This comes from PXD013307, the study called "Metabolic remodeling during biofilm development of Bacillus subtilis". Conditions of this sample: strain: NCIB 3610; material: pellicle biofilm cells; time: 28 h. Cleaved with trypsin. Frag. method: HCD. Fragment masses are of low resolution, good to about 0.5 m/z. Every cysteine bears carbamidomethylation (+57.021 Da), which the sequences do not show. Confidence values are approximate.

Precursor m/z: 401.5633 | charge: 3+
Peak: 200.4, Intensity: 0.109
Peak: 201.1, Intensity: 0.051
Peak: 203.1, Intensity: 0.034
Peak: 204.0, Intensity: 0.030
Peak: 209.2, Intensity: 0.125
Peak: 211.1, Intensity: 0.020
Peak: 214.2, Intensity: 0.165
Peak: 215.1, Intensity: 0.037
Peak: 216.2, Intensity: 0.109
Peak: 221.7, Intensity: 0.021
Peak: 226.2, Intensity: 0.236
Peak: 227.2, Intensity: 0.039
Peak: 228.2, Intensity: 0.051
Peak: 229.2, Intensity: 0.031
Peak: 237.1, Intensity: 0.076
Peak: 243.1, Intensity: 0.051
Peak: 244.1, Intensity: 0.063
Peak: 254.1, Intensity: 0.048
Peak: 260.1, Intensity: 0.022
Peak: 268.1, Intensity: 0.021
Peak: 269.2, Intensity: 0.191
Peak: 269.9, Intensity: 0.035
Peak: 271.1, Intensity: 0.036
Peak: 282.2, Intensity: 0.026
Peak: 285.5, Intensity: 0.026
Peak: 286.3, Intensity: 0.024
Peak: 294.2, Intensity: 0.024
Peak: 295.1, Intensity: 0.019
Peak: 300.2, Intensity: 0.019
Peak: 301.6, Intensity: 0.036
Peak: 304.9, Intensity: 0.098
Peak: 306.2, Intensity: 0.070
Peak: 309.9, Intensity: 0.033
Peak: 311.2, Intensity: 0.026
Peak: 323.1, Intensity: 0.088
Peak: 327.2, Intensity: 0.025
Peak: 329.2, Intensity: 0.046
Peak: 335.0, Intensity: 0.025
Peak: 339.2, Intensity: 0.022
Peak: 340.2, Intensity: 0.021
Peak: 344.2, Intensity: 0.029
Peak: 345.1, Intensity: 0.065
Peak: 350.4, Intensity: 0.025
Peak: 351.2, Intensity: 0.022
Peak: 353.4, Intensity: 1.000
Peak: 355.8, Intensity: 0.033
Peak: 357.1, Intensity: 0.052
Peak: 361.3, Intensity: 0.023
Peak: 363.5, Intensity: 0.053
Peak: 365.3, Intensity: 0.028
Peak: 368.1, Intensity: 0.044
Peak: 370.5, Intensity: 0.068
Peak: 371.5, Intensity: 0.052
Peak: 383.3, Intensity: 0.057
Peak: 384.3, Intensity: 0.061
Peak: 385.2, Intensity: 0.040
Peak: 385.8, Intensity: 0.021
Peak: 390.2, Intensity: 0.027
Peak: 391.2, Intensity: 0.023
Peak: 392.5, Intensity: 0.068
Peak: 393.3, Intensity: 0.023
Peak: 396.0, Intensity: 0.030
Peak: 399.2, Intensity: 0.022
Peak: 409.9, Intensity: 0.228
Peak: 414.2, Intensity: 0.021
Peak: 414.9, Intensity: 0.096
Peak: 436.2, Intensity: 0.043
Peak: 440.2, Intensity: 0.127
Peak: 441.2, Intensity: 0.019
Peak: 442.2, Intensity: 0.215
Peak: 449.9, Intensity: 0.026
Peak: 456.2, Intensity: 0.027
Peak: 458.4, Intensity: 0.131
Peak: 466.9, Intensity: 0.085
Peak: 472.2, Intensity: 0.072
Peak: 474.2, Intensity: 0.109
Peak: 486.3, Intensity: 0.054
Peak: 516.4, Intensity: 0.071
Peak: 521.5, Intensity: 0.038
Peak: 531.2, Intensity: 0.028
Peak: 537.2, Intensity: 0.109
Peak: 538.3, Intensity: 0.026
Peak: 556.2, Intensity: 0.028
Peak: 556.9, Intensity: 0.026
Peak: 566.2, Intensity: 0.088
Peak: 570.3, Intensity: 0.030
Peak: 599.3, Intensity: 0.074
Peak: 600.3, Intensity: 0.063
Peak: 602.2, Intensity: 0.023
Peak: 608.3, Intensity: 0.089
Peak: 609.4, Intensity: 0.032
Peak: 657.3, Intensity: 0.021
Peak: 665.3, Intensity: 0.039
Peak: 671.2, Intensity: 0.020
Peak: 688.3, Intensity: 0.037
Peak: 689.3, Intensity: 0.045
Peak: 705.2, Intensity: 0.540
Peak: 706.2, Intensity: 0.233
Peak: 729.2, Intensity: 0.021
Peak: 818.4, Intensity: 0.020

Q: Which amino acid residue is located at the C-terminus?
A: Residue: arginine (R).

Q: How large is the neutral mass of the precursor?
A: 1201.668 Da, which is the difference m/z − 1.00728 multiplied by 3.

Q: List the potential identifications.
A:
1) GNVNIPAHPKR [near certain]

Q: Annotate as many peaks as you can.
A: 537.2 -> y4 | 269.2 -> y4++ | 608.3 -> y5 | 304.9 -> y5++ | 705.2 -> y6 | 353.4 -> y6++ | 818.4 -> y7 | 409.9 -> y7++ | 466.9 -> y8++ | 271.1 -> b3 | 442.2 -> b9-NH3++ or b9-H2O++ | 538.3 -> y4 iso1 | 609.4 -> y5 iso1 | 706.2 -> y6 iso1

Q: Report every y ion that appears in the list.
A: y4, y5, y6, y7 and y8.

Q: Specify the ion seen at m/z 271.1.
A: The peak at m/z 271.1 is assigned to b3, which represents the first 3 residues (GNV), charge 1+.

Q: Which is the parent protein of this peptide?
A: Iron(3+)-hydroxamate-binding protein YxeB (yxeB, P54941), residues 48 to 58.